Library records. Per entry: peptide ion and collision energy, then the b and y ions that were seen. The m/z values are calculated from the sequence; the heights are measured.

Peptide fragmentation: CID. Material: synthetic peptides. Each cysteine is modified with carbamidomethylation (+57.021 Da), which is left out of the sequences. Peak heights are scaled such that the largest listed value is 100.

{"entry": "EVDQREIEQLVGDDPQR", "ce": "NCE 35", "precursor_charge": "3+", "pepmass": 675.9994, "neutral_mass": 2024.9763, "mz": [1240.6168, 1127.5327, 999.4742, 926.4396, 899.4581, 870.4316, 862.4103, 841.9265, 813.8839, 786.3741, 777.8972, 757.3475, 756.3704, 699.8466, 698.8570, 687.3057, 635.3253, 630.2842, 628.3049, 620.8120, 578.7833, 564.2700, 515.2573, 514.2620, 500.2407, 450.2327, 400.2303, 393.6907], "intensity": [3, 3, 4, 5, 10, 5, 1, 2, 10, 38, 1, 3, 7, 6, 17, 100, 1, 18, 2, 77, 4, 31, 12, 2, 2, 3, 17, 5], "label": ["b10", "b9", "b8", "b16²⁺", "y8", "b7", "b15²⁺", "y14²⁺", "b14²⁺", "y7", "y13²⁺", "b6", "b13²⁺", "y12²⁺", "b12²⁺", "y6", "y11²⁺", "y5", "b5", "b10²⁺", "y10²⁺", "b9²⁺", "y4", "y9²⁺", "b8²⁺", "y8²⁺", "y3", "y7²⁺"]}

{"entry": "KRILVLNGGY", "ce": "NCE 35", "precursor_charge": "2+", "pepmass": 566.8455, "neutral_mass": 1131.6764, "mz": [1004.5887, 951.6098, 894.5883, 848.4876, 837.5669, 735.4036, 723.5240, 622.3195, 610.4399, 523.2511, 511.3715, 476.3085, 447.7978, 419.2871, 410.1670, 398.2874, 362.2656, 305.7236, 296.1241, 285.2033, 239.1026, 182.0812], "intensity": [9, 14, 9, 4, 37, 4, 80, 13, 100, 31, 41, 50, 14, 13, 19, 6, 5, 3, 13, 10, 9, 19], "label": ["y9", "b9", "b8", "y8", "b7", "y7", "b6", "y6", "b5", "y5", "b4", "b9²⁺", "b8²⁺", "b7²⁺", "y4", "b3", "b6²⁺", "b5²⁺", "y3", "b2", "y2", "y1"]}

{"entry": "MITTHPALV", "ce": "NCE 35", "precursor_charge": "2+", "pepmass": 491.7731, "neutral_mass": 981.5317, "mz": [865.4600, 851.4985, 752.3760, 738.4145, 637.3668, 584.2861, 536.3191, 447.2272, 433.2336, 426.2529, 399.2602, 376.6916, 346.1795, 292.6467, 245.1318, 231.1703], "intensity": [22, 9, 10, 100, 6, 12, 2, 2, 42, 2, 17, 5, 4, 1, 26, 5], "label": ["b8", "y8", "b7", "y7", "y6", "b5", "y5", "b4", "b8²⁺", "y8²⁺", "y4", "b7²⁺", "b3", "b5²⁺", "b2", "y2"]}

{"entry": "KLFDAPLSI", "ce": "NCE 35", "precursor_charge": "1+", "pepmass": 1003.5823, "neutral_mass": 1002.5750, "mz": [875.4873, 872.4876, 785.4556, 762.4033, 672.3715, 615.3348, 575.3188, 504.2816, 500.3079, 429.2708, 389.2547], "intensity": [8, 88, 53, 9, 4, 2, 100, 36, 29, 26, 13], "label": ["y8", "b8", "b7", "y7", "b6", "y6", "b5", "b4", "y5", "y4", "b3"]}

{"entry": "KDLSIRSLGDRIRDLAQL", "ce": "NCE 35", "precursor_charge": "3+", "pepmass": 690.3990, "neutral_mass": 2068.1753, "mz": [1085.5950, 970.5680, 969.5476, 913.5466, 905.5183, 828.4938, 813.4577, 755.9443, 678.8834, 677.8937, 635.3673, 621.3517, 559.3086, 543.3011, 492.8011, 444.2453, 260.1605], "intensity": [47, 13, 20, 27, 20, 20, 93, 40, 53, 7, 20, 27, 13, 13, 100, 20, 7], "label": ["b10", "b9", "b17²⁺", "b8", "b16²⁺", "y7", "b14²⁺", "b13²⁺", "y12²⁺", "b12²⁺", "y11²⁺", "b11²⁺", "y5", "b10²⁺", "y8²⁺", "b4", "y2"]}

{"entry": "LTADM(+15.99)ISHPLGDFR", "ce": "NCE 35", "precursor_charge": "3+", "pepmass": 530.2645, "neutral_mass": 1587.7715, "mz": [885.4135, 748.3546, 738.3510, 704.3726, 687.8271, 661.3225, 652.3086, 634.3030, 607.3198, 594.7952, 548.2385, 521.2775, 494.2358, 464.7354, 443.2104, 437.2143, 421.2194, 401.2031, 352.6899, 322.1874, 215.1390], "intensity": [2, 2, 33, 4, 100, 2, 11, 27, 2, 5, 2, 8, 3, 6, 1, 1, 10, 2, 5, 34, 11], "label": ["b8", "b7", "y13²⁺", "y6", "y12²⁺", "b6", "y11²⁺", "b12²⁺", "y5", "y10²⁺", "b5", "y9²⁺", "y4", "y8²⁺", "b8²⁺", "y3", "y7²⁺", "b4", "y6²⁺", "y2", "b2"]}

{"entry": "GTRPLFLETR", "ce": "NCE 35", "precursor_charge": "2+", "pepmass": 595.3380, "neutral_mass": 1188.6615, "mz": [1015.5571, 914.5094, 875.4985, 785.4669, 778.4457, 672.3828, 665.3617, 566.8273, 525.3143, 518.2933, 516.3035, 508.2822, 438.2529, 315.1775, 276.1666, 175.1190], "intensity": [7, 100, 50, 9, 1, 5, 5, 1, 2, 3, 2, 4, 2, 13, 57, 2], "label": ["b9", "b8", "y7", "b7", "y6", "b6", "y5", "y9²⁺", "b5", "y4", "y8²⁺", "b9²⁺", "y7²⁺", "b3", "y2", "y1"]}

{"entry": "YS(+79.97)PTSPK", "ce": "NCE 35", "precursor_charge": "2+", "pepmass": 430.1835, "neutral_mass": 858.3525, "mz": [696.2964, 616.2014, 529.1694, 331.1976, 244.1656, 216.6263, 147.1128], "intensity": [8, 1, 100, 72, 10, 2, 2], "label": ["y6", "b5", "b4", "y3", "y2", "y4²⁺", "y1"]}

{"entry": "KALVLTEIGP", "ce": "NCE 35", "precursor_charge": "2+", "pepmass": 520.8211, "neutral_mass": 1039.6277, "mz": [925.5717, 868.5502, 841.5029, 755.4662, 728.4189, 629.3505, 626.4236, 525.3759, 463.2895, 434.7787, 415.2187, 412.2918, 313.7154, 313.2234, 286.1761, 200.1394, 173.0921], "intensity": [69, 100, 2, 27, 13, 49, 22, 15, 17, 2, 14, 58, 2, 10, 28, 2, 34], "label": ["b9", "b8", "y8", "b7", "y7", "y6", "b6", "b5", "b9²⁺", "b8²⁺", "y4", "b4", "b6²⁺", "b3", "y3", "b2", "y2"]}